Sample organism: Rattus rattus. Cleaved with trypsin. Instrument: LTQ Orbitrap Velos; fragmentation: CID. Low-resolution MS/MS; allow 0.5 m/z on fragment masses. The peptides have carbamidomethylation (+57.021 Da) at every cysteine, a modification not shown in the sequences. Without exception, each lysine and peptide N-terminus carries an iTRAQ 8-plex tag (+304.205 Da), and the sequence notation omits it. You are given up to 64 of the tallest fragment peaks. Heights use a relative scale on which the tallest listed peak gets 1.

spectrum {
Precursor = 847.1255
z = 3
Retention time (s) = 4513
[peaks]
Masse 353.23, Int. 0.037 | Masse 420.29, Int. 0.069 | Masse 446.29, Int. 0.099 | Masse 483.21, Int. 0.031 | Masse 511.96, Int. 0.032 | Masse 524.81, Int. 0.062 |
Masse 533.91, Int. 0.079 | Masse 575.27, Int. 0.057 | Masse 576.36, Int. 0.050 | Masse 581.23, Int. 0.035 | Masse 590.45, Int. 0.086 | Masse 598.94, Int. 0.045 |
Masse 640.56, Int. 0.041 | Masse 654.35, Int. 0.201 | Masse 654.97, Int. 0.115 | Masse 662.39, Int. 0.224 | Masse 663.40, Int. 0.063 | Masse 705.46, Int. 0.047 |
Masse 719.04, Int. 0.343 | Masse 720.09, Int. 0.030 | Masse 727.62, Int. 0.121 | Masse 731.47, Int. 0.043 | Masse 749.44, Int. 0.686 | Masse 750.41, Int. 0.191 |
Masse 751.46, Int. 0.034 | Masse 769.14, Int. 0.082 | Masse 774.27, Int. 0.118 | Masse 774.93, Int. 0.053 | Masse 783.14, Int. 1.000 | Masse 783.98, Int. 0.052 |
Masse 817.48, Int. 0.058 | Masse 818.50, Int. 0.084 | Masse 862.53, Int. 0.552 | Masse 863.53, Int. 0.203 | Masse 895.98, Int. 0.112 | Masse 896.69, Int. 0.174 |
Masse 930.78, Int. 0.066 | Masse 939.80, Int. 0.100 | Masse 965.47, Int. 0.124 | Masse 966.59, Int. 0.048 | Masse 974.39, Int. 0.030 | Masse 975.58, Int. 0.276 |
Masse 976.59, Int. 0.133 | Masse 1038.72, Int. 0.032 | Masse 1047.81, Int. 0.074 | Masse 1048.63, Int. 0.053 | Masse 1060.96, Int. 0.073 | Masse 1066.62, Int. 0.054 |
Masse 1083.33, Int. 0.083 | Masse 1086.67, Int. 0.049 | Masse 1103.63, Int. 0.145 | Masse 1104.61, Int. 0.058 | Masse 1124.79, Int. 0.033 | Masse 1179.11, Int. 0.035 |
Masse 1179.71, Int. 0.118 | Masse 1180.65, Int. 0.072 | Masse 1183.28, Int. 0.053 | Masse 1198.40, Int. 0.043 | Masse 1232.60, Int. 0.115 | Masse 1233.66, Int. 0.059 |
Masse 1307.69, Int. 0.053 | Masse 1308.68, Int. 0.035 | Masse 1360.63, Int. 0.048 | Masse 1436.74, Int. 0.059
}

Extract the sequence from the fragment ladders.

Given a precursor m/z of 847.1255 and a charge of 3+, the neutral mass equals 2538.355 Da.

y ions in order from the C-terminus, measured from water plus a proton (19.018):
y? 446.29: +427.27 = residues not identified by this step
y? 575.27: +128.98 = E
y? 662.39: +87.12 = S
y? 749.44: +87.05 = S
y? 862.53: +113.09 = L/I
y? 975.58: +113.05 = L/I
y? 1103.63: +128.05 = Q
y? 1232.60: +128.97 = E
y? 1360.63: +128.03 = Q
Spacing between the final y ion and MH+: 1178.73 = residues not identified by this step

b ladder from the N-terminus, baseline proton = 1.007:
b1 420.29: +419.28 = D with the terminal +304.21
b3 705.46: +285.17 = tentatively E + R, or V + W, order unknown
b4 818.50: +113.04 = L/I
b5 965.47: +146.97 = F
b6 1066.62: +101.15 = T
b7 1179.71: +113.09 = L/I
b8 1307.69: +127.98 = Q
b9 1436.74: +129.05 = E

Sequence with mass gaps: D<285.17>LFTLQEQLLSSE<427.27>. Each L may be isoleucine.

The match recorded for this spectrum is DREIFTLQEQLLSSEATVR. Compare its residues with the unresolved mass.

The gap of 285.17 is RE, calculated 285.144.
The gap of 427.27 is ATVR, calculated 427.254.
The peptide's calculated mass is 2538.360 Da.

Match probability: 0.99
Fragment matches:
m/z 353.23: b3++
m/z 420.29: b1
m/z 446.29: y4
m/z 533.91: b6++
m/z 575.27: y5
m/z 590.45: b7++
m/z 654.35: b8++
m/z 662.39: y6
m/z 663.40: y6 iso1
m/z 705.46: b3
m/z 719.04: b9++
m/z 731.47: y7-H2O
m/z 749.44: y7
m/z 750.41: y7 iso1
m/z 774.27: b10-H2O++ or b10-NH3++
m/z 783.14: b10++
m/z 818.50: b4
m/z 862.53: y8
m/z 863.53: y8 iso1
m/z 895.98: b12++
m/z 939.80: b13++
m/z 965.47: b5
m/z 966.59: b5 iso1
m/z 975.58: y9
m/z 976.59: y9 iso1
m/z 1047.81: b15++
m/z 1066.62: b6
m/z 1083.33: b16++
m/z 1103.63: y10
m/z 1104.61: y10 iso1
m/z 1179.71: b7
m/z 1180.65: b7 iso1
m/z 1183.28: b18++
m/z 1232.60: y11
m/z 1233.66: y11 iso1
m/z 1307.69: b8
m/z 1308.68: b8 iso1
m/z 1360.63: y12
m/z 1436.74: b9